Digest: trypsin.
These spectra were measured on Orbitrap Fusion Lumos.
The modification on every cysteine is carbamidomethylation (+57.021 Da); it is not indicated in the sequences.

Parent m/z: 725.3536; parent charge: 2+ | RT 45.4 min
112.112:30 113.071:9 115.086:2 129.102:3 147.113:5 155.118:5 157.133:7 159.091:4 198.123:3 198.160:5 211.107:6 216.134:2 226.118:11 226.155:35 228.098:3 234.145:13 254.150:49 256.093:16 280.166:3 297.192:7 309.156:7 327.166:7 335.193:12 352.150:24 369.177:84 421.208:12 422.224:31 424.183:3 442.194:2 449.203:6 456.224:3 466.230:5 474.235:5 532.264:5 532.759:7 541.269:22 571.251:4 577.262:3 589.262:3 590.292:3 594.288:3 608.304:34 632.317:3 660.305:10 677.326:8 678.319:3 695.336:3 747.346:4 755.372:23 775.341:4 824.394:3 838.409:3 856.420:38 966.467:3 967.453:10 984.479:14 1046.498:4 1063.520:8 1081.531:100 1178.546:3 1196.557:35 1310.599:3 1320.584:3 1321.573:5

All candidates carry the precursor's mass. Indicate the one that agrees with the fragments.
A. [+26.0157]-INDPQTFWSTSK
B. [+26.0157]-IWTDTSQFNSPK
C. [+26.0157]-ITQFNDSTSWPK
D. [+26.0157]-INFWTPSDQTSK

Answer A: [+26.0157]-INDPQTFWSTSK.

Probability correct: 85%
Ions assigned: 112.112 [a1] | 129.102 [y1-H2O] | 147.113 [y1] | 159.091 [immonium W] | 198.123 [internal-PQ-CO] | 216.134 [y2-H2O] | 226.118 [internal-PQ] | 226.155 [a2] | 234.145 [y2] | 254.150 [b2] | 309.156 [internal-PQT-H2O] | 327.166 [internal-PQT] | 335.193 [y3] | 352.150 [b3-NH3] | 369.177 [b3] | 422.224 [y4] | 442.194 [internal-DPQT] | 449.203 [b4-NH3] | 466.230 [b4] | 474.235 [internal-PQTF] | 532.264 [y9-H2O²⁺] | 532.759 [y9-NH3²⁺] | 541.269 [y9²⁺] | 577.262 [b5-NH3] | 590.292 [y5-H2O] | 594.288 [b5] | 608.304 [y5] | 677.326 [b6-H2O] | 695.336 [b6] | 747.346 [internal-PQTFWS] | 755.372 [y6] | 824.394 [b7-H2O] | 838.409 [y7-H2O] | 856.420 [y7] | 966.467 [y8-H2O] | 967.453 [y8-NH3] | 984.479 [y8] | 1063.520 [y9-H2O] | 1081.531 [y9] | 1178.546 [y10-H2O] | 1196.557 [y10] | 1310.599 [y11]